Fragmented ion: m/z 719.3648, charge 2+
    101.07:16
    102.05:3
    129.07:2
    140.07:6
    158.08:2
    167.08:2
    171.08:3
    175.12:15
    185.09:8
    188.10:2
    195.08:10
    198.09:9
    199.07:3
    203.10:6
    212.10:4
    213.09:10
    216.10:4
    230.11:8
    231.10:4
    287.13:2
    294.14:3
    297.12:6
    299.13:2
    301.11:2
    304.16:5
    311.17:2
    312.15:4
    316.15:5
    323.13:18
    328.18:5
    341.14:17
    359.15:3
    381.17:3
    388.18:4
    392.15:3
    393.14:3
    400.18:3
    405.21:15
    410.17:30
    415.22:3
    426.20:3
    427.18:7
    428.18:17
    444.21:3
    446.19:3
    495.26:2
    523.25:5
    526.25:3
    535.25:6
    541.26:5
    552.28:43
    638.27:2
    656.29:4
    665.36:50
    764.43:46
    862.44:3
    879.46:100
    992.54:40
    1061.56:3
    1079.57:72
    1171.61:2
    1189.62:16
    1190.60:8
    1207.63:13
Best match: ETQSLDVIFTER
Match probability: 0.99
Alternative assignments: none
Modified residues: none | Monoisotopic mass: 1436.7147 Da | Precursor error: +0.2 ppm | Intensity explained: 81% | Bonds covered: 10 of 11 | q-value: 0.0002 | Measured neutral mass: 1436.715 Da | Residues the ladder does not order: E1-T2
Annotated peaks: y1 +R (175.12), y2 +E (304.16), y3 +T (405.21), y4 +F (552.28), y5 +I (665.36), y6 +V (764.43), y7 +D (879.46), y8 +L (992.54), y9 +S (1079.57), y10 +Q (1207.63), b2 +ET (231.10), b3 +Q (359.15), b4 +S (446.19), y2-NH3 (287.13), y3-NH3 (388.18), y4-NH3 (535.25), y7-NH3 (862.44), y9-H2O (1061.56), y10-H2O (1189.62), y10-NH3 (1190.60), b2-H2O (213.09), b3-H2O (341.14), b4-H2O (428.18), b5-H2O (541.26), b6-H2O (656.29), a1 (102.05), a2 (203.10), internal-QS-CO (188.10), internal-QS-H2O (198.09), internal-TQ-H2O (212.10), internal-QS (216.10), internal-TQ (230.11), internal-SLD (316.15), internal-LDV (328.18), internal-SLDV (415.22), internal-QSLD (444.21), immonium Q (101.07)

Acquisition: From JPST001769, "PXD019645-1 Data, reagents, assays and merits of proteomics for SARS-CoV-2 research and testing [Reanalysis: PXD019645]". Proteins were subjected to digestion with trypsin. Instrument for these spectra: Orbitrap Fusion Lumos.